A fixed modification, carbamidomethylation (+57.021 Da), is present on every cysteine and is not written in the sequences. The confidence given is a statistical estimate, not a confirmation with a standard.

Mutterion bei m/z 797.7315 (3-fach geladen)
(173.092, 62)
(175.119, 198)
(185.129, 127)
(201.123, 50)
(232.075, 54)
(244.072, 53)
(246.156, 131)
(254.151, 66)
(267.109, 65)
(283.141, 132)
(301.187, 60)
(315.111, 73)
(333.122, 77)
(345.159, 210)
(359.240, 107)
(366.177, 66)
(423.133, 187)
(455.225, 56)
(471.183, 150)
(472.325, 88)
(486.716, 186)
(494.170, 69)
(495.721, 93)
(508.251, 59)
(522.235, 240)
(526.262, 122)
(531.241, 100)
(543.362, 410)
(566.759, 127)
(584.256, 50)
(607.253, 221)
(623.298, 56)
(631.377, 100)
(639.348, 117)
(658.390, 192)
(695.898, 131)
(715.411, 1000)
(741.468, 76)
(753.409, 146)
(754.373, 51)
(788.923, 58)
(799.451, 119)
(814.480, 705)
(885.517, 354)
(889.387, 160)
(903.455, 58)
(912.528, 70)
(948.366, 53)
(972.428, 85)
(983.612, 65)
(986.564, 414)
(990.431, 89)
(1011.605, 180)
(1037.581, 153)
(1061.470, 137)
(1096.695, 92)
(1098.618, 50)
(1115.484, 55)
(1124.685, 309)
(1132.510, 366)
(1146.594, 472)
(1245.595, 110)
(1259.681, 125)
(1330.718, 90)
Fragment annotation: 175.119 -> y1 +R, 246.156 -> y2 +A, 359.240 -> y3 +L, 472.325 -> y4 +L, 543.362 -> y5 +A, 658.390 -> y6 +D, 715.411 -> y7 +G, 814.480 -> y8 +V, 885.517 -> y9 +A, 986.564 -> y10 +T, 1146.594 -> y11 +C, 1259.681 -> y12 +I, 1330.718 -> y13 +A, 185.129 -> b2 +IA, 345.159 -> b3 +C, 607.253 -> b5 +FD, 889.387 -> b8 +PGQ, 990.431 -> b9 +T, 1061.470 -> b10 +A, 1132.510 -> b11 +A, 1245.595 -> b12 +I, 972.428 -> b9-H2O, 1115.484 -> b11-NH3, 173.092 -> internal TA, 232.075 -> internal AC, 283.141 -> internal PGQ, 315.111 -> internal CTA-H2O, 333.122 -> internal CTA, 423.133 -> internal CFD, 455.225 -> internal PGQTA, 494.170 -> internal ACFD, 526.262 -> internal PGQTAA
Interpretation: IACFDPGQTAAICTAVGDALLAR
ID confidence: very strong, 99%
Molecular formula: C102H167N29O33S2
Precursor error: +0.2 ppm
Bond coverage: 18 of 22
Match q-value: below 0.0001
Protein's organism: Frankia alni

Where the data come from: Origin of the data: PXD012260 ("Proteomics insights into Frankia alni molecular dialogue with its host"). Source species: Frankia alni ACN14a. Experimental condition: strain: ACN14a. Proteins were cut into peptides with trypsin. Mass spectrometer: Q Exactive.